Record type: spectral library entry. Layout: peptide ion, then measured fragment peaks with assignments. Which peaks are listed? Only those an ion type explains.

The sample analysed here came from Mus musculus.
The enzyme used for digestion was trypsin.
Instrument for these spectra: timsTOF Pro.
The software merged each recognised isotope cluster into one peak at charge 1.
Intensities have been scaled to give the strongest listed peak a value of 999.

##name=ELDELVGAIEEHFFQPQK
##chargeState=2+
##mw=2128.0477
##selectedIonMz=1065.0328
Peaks
358.157, 36 "b(3)"
372.222, 68 "y(3)"
469.188, 34 "b(4)-H2O"
483.251, 12 "y(4)-NH3"
487.200, 58 "b(4)"
500.278, 21 "y(4)"
572.290, 40 "a(5)"
582.277, 28 "b(5)-H2O"
586.272, 23 "y(9)-H2O²⁺"
600.285, 77 "b(5)"
647.347, 19 "y(5)"
671.360, 25 "a(6)"
699.352, 70 "b(6)"
794.415, 32 "y(6)"
827.409, 39 "b(8)"
931.476, 18 "y(7)"
1060.516, 16 "y(8)"
1189.571, 41 "y(9)"
1302.654, 23 "y(10)"
1373.679, 24 "y(11)"
1430.701, 68 "y(12)"
1511.745, 11 "y(13)-H2O"
1529.782, 39 "y(13)"
1771.915, 17 "y(15)"
2129.055, 999 "precursor"
ID confidence: confident, 99%